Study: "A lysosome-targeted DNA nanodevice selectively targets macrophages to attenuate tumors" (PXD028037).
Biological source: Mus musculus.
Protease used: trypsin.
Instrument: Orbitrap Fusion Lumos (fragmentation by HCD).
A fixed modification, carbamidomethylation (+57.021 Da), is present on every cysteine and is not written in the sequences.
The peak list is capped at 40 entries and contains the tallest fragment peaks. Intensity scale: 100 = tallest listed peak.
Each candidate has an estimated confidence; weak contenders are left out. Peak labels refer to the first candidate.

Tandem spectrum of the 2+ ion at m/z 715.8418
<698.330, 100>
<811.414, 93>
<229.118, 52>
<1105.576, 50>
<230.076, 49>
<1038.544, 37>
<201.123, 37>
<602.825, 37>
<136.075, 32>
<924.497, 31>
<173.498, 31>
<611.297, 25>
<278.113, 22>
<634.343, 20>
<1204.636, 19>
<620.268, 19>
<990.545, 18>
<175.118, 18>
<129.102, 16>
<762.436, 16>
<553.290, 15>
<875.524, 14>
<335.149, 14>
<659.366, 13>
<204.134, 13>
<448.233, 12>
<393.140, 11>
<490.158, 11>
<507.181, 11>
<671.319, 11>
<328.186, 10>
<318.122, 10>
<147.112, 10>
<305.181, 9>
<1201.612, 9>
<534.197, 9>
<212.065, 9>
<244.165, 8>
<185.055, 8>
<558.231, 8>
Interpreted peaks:
175.118  y1 +R
335.149  y2 +C
448.233  y3 +I
611.297  y4 +Y
698.330  y5 +S
811.414  y6 +L
924.497  y7 +L
1038.544  y8 +N
1201.612  y9 +Y
230.076  b2 +DN
393.140  b3 +Y
507.181  b4 +N
620.268  b5 +L
318.122  y2-NH3
212.065  b2-H2O
490.158  b4-NH3
201.123  internal-LS
278.113  internal-NY
136.075  Y immonium
Rank 1: DNYNLLSYICR
How sure: 0.99
Elemental formula: C62H95N17O20S
Monoisotopic mass: 1429.6660 Da
Error: +2.1 ppm
Matched intensity: 59%
Bonds covered: 9 of 10
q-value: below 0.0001
Precursor neutral mass: 1429.669 Da
Residues whose order the peaks leave open: D1-N2